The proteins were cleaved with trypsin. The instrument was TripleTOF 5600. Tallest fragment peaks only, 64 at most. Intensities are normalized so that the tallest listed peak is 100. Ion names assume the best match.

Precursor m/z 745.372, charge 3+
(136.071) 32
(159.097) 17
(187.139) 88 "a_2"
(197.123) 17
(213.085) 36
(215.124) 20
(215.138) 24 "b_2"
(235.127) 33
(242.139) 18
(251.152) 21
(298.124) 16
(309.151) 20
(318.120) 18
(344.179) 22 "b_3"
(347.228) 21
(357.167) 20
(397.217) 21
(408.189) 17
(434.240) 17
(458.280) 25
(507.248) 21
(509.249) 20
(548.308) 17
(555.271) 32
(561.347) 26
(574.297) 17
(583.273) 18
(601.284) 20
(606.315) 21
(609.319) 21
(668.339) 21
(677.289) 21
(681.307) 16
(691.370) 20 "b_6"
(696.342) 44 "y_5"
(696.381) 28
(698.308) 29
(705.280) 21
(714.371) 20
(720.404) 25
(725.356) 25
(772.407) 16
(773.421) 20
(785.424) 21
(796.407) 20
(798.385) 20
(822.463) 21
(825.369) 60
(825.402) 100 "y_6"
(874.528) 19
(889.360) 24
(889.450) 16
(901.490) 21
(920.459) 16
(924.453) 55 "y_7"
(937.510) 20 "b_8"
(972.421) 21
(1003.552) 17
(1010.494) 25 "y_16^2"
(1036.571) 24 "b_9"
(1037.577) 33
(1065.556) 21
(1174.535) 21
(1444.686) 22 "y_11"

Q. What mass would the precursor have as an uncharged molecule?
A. It comes to 2233.094 Da, via (m/z − 1.00728) × 3.

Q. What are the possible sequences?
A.
1. TLELPHVFVNC[+57.0215]VEC[+57.0215]FTLR, 99%

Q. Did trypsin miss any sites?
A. It has none.

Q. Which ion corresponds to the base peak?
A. The annotation at m/z 825.402 is y_6, which stands for the last 6 residues (ECFTLR), charge 1+.